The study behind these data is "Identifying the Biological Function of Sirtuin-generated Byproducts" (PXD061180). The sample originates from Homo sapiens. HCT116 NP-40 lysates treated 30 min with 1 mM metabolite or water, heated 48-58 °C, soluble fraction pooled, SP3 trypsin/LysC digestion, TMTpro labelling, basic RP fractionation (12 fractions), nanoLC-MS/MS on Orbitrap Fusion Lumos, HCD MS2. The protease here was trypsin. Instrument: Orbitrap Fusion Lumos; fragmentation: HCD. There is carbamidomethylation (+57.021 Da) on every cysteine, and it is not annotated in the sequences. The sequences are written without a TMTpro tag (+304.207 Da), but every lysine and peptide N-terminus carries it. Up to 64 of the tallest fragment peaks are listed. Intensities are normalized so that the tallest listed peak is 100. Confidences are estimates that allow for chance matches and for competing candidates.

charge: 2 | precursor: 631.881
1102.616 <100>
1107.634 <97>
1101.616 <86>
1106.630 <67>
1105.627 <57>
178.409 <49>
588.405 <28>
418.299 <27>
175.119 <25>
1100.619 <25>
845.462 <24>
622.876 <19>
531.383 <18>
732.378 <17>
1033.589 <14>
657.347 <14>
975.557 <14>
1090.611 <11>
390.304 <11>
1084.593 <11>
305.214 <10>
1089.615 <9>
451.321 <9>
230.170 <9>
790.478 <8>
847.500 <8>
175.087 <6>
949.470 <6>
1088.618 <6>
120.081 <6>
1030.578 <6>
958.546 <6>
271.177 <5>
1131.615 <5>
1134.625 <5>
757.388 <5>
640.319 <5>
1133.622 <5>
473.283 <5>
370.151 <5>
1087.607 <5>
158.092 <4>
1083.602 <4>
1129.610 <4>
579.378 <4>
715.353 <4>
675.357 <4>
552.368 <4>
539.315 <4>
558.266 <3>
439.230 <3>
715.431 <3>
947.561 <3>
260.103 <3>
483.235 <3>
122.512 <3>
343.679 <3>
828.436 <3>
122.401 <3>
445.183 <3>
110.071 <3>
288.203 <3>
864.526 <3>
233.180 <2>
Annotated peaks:
m/z 175.119: y1
m/z 288.203: y2
m/z 473.283: y4
m/z 675.357: y5
m/z 732.378: y6
m/z 845.462: y7
m/z 418.299: b1
m/z 531.383: b2
m/z 588.405: b3
m/z 790.478: b4
m/z 847.500: b5
m/z 975.557: b6
m/z 158.092: y1-NH3
m/z 271.177: y2-NH3
m/z 715.353: y6-NH3
m/z 828.436: y7-NH3
m/z 390.304: a1
m/z 947.561: a6
m/z 622.876: precursor-H2O++
m/z 445.183: internal GW(ox)GQ
m/z 305.214: whole tag
Peptide matches:
* LIGW(ox)GQIR - 0.90
Calculated mass: 1261.7467 Da
Share of listed intensity explained: 26%
Precursor neutral mass: 1261.747 Da
Order not fixed by the main ion series: none